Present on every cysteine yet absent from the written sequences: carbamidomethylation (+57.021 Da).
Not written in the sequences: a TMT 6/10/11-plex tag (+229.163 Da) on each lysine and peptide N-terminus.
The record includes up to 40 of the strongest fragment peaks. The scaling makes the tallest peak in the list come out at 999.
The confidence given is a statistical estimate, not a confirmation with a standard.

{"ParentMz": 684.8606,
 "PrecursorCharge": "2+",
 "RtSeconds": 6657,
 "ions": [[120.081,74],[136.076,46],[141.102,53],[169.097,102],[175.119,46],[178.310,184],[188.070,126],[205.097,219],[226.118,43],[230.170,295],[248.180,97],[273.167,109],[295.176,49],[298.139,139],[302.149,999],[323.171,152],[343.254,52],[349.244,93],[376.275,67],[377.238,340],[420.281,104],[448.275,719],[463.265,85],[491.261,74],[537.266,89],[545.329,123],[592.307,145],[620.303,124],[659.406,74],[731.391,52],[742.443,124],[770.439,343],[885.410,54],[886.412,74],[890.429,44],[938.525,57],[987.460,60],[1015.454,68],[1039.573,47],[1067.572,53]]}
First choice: FAPPQPAEPW [near certain]
Modifications: only the fixed ones
Molecular formula: C64[13C]4H94N13[15N]O16
Calculated mass: 1367.7077 Da
Matched intensity: 74%
Bonds covered: 7 of 9
Cleavage: one end was not made by the enzyme
Fragment ions:
120.081: F immonium
141.102: int AP-CO
169.097: int AP
205.097: y1
226.118: int PQ
230.170: whole tag
298.139: int PAE
302.149: y2
323.171: int PPQ
349.244: a1
377.238: b1
420.281: a2
448.275: b2
491.261: int PPQPA
545.329: b3
620.303: int PPQPAE
742.443: a5
770.439: b5
938.525: b7
1039.573: a8
1067.572: b8

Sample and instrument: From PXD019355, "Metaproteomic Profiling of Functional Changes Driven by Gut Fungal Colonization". Sample: Mus musculus. Gnotobiotic mice were colonized with a bacterial consortium, a fungal consortium, both, or kept germ-free to study how gut fungi change the host proteome. Jejunal tissue was analysed with TMT 6-plex labelling, with several samples mixed in each run. Proteins were digested with trypsin. Run on Orbitrap Fusion Lumos, fragmented with HCD.